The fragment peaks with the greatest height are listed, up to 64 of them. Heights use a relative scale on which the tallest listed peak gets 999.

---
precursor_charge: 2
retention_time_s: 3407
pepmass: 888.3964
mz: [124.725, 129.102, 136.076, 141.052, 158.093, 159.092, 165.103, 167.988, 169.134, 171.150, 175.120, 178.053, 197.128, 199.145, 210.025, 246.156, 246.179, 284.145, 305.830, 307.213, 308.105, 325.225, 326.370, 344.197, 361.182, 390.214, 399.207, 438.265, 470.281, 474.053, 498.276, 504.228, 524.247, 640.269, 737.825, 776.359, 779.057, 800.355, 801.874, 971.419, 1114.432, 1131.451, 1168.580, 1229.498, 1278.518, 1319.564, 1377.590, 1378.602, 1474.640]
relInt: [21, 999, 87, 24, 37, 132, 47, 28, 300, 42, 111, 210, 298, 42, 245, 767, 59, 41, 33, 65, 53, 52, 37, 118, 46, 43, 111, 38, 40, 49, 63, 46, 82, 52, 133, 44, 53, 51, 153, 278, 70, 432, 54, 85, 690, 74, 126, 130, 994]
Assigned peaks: y1 at 175.120 | y2 at 246.156 | y3 at 361.182 | y4 at 524.247 | y6 at 800.355 | y8 at 971.419 | y9 at 1131.451 | y10 at 1278.518 | y11 at 1377.590 | y12 at 1474.640 | y12++ at 737.825 | y13++ at 801.874 | b3 at 399.207 | b4 at 498.276 | y1-NH3 at 158.093 | y9-NH3 at 1114.432 | b2-H2O at 284.145 | a4 at 470.281 | internal PV-CO at 169.134 | internal PV at 197.128 | internal FC(+57.02) at 308.105 | internal KPV at 325.225 | internal PVF at 344.197 | internal PVFC(+57.02) at 504.228 | imm Y at 136.076 | y11 isotope at 1378.602
Putative peptide: (+42.01)-MKPVFC(+57.02)GNFEYDAR (prob. 99%)
Mods: acetylation on the N-terminus and carbamidomethylation on C6; Formula: C79H114N20O23S2; Bond coverage: 11 of 13; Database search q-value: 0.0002; Order not fixed by the main ion series: G7-N8, F9-E10

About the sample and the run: Derived from Arabidopsis thaliana. Recorded for this sample: strain: Col-0; material: seedlings; time: 2 weeks old. Digestion protease: trypsin. The fragmentation method was HCD, and the measurements were made on Q Exactive.